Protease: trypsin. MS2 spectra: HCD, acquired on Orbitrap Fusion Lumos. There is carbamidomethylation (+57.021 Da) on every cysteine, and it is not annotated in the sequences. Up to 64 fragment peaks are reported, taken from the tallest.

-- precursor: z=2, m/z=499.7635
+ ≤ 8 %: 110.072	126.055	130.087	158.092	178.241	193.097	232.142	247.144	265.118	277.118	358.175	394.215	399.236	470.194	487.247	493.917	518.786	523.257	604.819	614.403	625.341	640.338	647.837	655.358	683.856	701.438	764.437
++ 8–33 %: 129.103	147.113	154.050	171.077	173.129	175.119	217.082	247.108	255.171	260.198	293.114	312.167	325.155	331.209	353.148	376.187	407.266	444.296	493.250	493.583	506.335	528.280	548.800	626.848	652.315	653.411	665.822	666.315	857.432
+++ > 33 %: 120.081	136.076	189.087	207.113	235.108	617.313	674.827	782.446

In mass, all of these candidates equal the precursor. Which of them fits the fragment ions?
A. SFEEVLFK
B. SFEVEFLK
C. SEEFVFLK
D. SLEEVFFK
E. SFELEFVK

(C)
Per candidate, the matched b and y ions number 4 for A, 4 for B, 6 for C, 1 for D and 2 for E.

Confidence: very high, 99%
Fragment assignments:
mz,ion
120.08,imm F
189.09,a2
782.45,y6
217.08,b2
407.27,y3
147.11,y1
260.20,y2
376.19,int. EFV
506.34,y4
129.10,y1-H2O
764.44,y6-H2O
130.09,y1-NH3
358.18,int. EFV-H2O
394.22,int. FVF
523.26,int. EFVF